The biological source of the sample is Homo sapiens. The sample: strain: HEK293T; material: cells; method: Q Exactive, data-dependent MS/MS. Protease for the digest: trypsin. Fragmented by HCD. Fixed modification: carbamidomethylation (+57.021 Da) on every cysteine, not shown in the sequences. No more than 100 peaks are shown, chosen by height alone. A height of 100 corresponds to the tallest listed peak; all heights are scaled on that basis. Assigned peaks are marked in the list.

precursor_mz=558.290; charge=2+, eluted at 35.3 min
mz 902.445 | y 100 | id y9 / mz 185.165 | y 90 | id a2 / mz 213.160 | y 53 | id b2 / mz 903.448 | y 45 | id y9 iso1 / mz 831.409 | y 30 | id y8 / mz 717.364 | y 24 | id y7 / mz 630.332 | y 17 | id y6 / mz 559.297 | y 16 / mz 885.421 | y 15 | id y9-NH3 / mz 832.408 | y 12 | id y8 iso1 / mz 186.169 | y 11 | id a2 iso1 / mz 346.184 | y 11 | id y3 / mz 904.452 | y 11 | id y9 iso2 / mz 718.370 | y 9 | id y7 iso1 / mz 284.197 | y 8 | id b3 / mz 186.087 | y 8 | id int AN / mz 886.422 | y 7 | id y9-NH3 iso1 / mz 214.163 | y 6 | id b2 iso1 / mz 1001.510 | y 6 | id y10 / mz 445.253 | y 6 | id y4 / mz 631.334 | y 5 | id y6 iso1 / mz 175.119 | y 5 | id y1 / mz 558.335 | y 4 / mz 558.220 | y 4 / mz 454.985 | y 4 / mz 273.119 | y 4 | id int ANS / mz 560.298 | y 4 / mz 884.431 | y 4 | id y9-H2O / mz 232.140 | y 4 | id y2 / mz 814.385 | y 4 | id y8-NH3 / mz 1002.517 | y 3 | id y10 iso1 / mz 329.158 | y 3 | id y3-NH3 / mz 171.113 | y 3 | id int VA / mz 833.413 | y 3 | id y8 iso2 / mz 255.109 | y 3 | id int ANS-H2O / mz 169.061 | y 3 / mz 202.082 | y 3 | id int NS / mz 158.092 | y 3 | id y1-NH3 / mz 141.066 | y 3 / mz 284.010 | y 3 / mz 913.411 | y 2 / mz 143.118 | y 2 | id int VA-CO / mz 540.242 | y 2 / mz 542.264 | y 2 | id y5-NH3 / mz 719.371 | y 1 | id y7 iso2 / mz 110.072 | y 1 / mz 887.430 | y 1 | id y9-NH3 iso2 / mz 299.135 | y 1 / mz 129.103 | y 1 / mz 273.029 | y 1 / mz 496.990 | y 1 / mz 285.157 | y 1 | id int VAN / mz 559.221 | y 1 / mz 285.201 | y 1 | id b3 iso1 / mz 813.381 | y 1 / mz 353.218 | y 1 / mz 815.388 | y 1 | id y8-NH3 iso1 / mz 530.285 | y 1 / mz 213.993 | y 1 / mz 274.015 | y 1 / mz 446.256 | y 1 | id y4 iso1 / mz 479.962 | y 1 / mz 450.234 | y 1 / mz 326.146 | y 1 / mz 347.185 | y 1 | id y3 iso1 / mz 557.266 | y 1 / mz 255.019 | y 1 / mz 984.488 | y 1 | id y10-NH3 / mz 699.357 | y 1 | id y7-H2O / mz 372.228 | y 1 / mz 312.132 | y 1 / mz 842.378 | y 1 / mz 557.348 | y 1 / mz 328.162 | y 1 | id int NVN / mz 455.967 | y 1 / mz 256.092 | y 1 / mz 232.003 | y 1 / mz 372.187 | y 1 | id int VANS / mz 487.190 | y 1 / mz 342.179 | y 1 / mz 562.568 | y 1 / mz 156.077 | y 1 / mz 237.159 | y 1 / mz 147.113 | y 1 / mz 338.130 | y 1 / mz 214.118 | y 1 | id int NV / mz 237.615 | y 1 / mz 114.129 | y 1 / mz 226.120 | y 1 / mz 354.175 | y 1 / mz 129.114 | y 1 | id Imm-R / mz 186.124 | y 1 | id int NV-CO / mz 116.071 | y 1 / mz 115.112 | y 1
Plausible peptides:
* IVANSANVNGR selected as M+1 90%
Share of listed intensity explained: 88%
Cleavages seen: 9 of 10
Source protein: von Willebrand factor A domain-containing protein 8 (VWA8, A3KMH1)
Location: 877-887
Taxon: Homo sapiens